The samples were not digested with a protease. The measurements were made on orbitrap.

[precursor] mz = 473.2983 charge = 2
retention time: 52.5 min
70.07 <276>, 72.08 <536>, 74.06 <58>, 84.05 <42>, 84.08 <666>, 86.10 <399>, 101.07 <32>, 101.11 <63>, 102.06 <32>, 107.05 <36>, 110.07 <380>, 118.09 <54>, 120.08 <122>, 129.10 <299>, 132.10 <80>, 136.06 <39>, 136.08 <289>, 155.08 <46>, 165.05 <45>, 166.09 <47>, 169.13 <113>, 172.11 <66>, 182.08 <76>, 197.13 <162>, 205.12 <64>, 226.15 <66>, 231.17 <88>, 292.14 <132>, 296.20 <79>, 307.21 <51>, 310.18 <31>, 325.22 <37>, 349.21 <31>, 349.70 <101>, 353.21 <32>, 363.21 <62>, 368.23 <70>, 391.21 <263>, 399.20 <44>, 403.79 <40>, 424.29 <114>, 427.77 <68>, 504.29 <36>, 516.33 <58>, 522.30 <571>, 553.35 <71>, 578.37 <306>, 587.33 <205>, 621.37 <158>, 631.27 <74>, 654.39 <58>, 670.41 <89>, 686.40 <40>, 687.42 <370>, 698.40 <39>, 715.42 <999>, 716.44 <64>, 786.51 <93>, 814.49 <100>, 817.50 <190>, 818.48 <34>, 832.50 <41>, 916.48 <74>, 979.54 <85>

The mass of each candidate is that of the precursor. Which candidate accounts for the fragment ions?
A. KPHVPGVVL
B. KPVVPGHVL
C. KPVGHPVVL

Which one? B, KPVVPGHVL.

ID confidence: near certain, 99%
Interpreted peaks: 715.42 is b7 | 84.08 is immonium K-NH3 | 522.30 is y5 | 72.08 is immonium V | 86.10 is immonium L/I | 110.07 is immonium H | 578.37 is b6 | 70.07 is immonium P | 391.21 is internal-VPGH | 587.33 is internal-PVVPGH | 817.50 is y8 | 197.13 is internal-PV | 621.37 is y6 | 292.14 is internal-PGH | 424.29 is b4 | 169.13 is internal-PV-CO | 349.70 is b7-NH3++ | 814.49 is b8 | 231.17 is y2 | 132.10 is y1 | 296.20 is internal-PVV | 368.23 is y3 | 226.15 is b2 | 101.11 is a1 | 307.21 is b3-H2O | 155.08 is internal-PG | 698.40 is b7-NH3 | 325.22 is b3 | 349.21 is b7-H2O++